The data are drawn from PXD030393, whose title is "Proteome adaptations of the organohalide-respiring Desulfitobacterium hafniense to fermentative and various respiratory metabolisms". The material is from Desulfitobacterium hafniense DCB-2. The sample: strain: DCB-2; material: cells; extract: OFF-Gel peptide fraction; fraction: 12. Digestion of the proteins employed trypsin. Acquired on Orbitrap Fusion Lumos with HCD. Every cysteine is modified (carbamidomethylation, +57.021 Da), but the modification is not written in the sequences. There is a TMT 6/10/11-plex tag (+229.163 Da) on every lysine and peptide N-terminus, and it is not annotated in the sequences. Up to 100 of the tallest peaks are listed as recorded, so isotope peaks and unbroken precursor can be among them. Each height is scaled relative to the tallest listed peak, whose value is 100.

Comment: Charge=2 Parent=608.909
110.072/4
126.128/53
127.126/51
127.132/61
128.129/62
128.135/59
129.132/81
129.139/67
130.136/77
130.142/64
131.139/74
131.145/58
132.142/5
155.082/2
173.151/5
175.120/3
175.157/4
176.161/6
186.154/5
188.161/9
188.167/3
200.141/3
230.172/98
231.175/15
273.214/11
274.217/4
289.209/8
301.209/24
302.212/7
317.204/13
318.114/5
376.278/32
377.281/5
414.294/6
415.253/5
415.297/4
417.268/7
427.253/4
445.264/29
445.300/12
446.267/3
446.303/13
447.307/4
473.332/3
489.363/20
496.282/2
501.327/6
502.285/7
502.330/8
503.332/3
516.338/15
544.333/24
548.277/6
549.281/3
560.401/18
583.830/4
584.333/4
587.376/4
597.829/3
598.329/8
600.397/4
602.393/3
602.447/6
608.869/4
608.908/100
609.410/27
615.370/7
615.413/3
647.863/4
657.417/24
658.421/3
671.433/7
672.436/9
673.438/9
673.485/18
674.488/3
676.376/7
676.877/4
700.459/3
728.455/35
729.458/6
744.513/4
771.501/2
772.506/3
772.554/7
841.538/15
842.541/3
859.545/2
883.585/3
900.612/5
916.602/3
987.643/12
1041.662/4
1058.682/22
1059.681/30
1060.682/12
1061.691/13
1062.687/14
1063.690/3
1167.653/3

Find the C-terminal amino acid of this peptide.
Residue: lysine (K).

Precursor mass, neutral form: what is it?
The neutral mass is 1215.803 Da, from (m/z − 1.00728) × 2.

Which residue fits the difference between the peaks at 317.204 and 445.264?
A gap of 128.060 fits glutamine (Q), residue mass 128.059.

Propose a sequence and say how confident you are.
1. SQVLALK [0.99]

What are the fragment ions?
{"376.278": "y1+", "489.363": "y2+", "560.401": "y3+", "673.485": "y4+", "772.554": "y5+", "900.612": "y6+", "317.204": "b1+", "445.264": "b2+", "544.333": "b3+", "657.417": "b4+", "728.455": "b5+", "841.538": "b6+", "883.585": "y6-NH3+", "427.253": "b2-H2O+", "289.209": "a1+", "417.268": "a2+", "516.338": "a3+", "700.459": "a5+", "600.397": "precursor-NH3++", "608.908": "precursor++", "230.172": "cleaved tag", "126.128": "reporter", "127.126": "reporter", "127.132": "reporter", "128.129": "reporter", "128.135": "reporter", "129.132": "reporter", "129.139": "reporter", "130.136": "reporter", "130.142": "reporter", "131.139": "reporter", "131.145": "reporter", "132.142": "reporter isotope", "231.175": "cleaved tag isotope", "377.281": "y1+ isotope", "446.267": "b2+ isotope", "609.410": "precursor++ isotope", "658.421": "b4+ isotope", "674.488": "y4+ isotope", "729.458": "b5+ isotope", "842.541": "b6+ isotope"}

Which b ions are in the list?
b1, b2, b3, b4, b5 and b6.

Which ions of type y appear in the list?
y1, y2, y3, y4, y5 and y6.